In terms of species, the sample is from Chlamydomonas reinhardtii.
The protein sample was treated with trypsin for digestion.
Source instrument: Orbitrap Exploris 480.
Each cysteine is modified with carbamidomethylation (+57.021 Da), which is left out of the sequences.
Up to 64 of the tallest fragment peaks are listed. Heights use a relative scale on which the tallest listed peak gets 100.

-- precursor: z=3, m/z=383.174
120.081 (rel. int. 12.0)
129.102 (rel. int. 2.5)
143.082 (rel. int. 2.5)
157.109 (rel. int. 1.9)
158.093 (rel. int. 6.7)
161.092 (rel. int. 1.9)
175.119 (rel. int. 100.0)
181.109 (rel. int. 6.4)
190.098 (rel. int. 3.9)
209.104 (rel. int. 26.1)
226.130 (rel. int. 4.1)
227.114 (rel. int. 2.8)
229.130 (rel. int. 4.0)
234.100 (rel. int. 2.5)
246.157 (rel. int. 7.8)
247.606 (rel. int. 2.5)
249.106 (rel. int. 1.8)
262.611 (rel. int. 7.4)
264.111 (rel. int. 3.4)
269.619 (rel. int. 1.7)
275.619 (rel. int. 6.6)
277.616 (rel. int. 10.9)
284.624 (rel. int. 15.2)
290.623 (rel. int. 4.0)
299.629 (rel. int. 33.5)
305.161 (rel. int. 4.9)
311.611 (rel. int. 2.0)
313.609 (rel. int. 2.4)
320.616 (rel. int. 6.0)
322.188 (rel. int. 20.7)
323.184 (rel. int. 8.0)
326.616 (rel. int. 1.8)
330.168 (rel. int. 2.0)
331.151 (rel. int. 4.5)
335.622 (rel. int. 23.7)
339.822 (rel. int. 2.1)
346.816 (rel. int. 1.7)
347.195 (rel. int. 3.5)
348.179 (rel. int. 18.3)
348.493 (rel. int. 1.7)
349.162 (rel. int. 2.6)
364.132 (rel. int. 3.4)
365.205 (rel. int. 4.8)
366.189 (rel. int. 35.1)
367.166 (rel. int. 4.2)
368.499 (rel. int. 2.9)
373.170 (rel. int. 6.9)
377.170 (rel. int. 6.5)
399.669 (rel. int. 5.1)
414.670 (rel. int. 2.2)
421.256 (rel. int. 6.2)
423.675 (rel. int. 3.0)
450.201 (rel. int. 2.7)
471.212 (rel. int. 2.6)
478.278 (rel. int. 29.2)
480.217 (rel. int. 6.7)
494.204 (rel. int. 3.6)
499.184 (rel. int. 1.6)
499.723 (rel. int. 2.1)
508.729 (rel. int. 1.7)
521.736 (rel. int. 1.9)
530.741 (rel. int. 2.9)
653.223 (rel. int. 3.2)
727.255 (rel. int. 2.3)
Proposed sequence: STLQSDGVFR, carrying a calcium ion in place of two protons (+37.947 Da) at an undetermined site
Probability: 90%
Organism: Chlamydomonas reinhardtii
Measured neutral mass: 1146.500 Da
Matched peaks: 175.119 y1 +R | 322.188 y2 +F | 421.256 y3 +V | 478.278 y4 +G | 423.675 y7²⁺ +QSD[Cation:Ca] | 480.217 y8²⁺ +L | 530.741 y9²⁺ +T | 727.255 b7 | 157.109 y1-H2O | 158.093 y1-NH3 | 305.161 y2-NH3 | 414.670 y7-H2O²⁺ | 471.212 y8-H2O²⁺ | 521.736 y9-H2O²⁺ | 161.092 a2 | 377.170 parent-H2O³⁺ | 120.081 Imm-F